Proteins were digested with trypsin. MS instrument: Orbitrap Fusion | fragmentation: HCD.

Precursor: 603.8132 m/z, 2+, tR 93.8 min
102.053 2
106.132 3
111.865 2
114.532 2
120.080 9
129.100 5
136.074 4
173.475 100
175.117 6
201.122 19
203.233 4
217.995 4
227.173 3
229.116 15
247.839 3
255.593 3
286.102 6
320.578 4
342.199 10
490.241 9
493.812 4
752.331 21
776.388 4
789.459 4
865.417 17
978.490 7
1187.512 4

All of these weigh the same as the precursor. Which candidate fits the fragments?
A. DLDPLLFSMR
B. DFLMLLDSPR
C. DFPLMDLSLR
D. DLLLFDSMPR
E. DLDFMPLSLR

D, sequence DLLLFDSMPR.

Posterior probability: 99%
Peak identities: F immonium (120.08), y1 (175.12), a2 (201.12), internal LL (227.17), b2 (229.12), b3 (342.20), y4 (490.24), y6 (752.33), y7 (865.42), y8 (978.49)